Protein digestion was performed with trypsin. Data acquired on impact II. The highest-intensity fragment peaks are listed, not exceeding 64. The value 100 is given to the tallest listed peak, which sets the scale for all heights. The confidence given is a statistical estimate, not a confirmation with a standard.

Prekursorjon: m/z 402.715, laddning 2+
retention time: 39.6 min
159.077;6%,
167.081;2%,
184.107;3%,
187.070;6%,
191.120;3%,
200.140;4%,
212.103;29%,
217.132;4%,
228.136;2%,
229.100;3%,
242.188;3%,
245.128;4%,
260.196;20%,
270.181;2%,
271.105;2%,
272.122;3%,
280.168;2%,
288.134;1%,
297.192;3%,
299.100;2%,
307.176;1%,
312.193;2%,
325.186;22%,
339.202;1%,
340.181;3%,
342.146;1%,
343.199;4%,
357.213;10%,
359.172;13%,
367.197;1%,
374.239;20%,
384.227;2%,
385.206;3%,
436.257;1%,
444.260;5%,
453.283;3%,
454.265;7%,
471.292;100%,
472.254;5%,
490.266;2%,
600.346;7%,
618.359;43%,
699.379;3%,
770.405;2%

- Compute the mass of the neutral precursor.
  Take the m/z, subtract 1.00728, multiply what remains by 2, and you get 803.415 Da.

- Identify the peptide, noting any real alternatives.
  DAFPNLK (confidence 98%)

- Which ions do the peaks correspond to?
  159.08 a2, 184.11 internal PN-CO, 187.07 b2, 200.14 internal NL-CO, 212.10 internal PN, 217.13 internal FP-CO, 228.14 internal NL, 242.19 y2-H2O, 245.13 internal FP, 260.20 y2, 325.19 internal PNL, 357.21 y3-NH3, 359.17 internal FPN, 374.24 y3, 453.28 y4-H2O, 454.27 y4-NH3, 471.29 y4, 472.25 internal FPNL, 618.36 y5

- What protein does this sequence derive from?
  Glutathione S-transferase Mu 2 (Gstm2, P08010), residues 176 to 182; the same sequence is also encoded elsewhere (other genes: 9).

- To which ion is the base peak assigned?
  The ion y4 gives the peak at m/z 471.292; it corresponds to the last 4 residues (PNLK), charge 1+.